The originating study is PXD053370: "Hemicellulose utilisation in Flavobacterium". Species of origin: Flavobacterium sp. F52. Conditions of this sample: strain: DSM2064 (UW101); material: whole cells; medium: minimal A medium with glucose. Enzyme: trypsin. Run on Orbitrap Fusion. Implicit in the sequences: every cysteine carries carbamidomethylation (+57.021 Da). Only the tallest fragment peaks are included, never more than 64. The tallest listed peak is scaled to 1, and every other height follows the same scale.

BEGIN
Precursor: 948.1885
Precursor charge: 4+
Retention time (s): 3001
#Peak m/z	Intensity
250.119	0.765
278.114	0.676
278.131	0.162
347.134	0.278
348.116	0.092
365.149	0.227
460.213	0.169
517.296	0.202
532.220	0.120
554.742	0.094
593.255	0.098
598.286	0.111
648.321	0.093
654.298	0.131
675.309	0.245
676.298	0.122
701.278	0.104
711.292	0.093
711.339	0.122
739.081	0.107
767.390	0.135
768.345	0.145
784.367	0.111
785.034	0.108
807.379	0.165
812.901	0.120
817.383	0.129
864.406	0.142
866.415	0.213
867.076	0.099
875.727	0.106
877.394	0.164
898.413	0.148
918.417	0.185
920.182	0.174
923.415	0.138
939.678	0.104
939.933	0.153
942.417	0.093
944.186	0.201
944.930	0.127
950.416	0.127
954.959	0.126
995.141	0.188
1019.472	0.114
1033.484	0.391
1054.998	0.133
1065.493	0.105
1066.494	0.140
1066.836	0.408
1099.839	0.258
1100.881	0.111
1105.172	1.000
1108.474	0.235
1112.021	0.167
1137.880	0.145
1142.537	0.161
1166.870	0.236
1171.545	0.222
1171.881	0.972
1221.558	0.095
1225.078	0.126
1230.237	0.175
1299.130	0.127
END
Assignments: 654.298 [y6], 767.390 [y7], 1225.078 [y22++], 1066.494 [y29+++], 1142.537 [y31+++], 1171.545 [y32+++], 278.114 [b2], 365.149 [b3], 593.255 [b5], 864.406 [y8-H2O], 347.134 [b3-H2O], 348.116 [b3-NH3], 460.213 [b4-H2O], 676.298 [b6-H2O], 250.119 [a2], 1066.836 [y29+++ isotope]
Sequence: NYSIDTNGSEIFVQNAEIHTHSYISSDLGMGAYR
P(correct): 60%
Neutral mass: 3788.725 Da
Another precursor seems to contribute: NHPEMVVDGEIQADFALNSEMLQEK, 3+, precursor 948.78. Ions: 517.296 [y4], 807.379 [b7], 1108.474 [b10], 1221.558 [b11]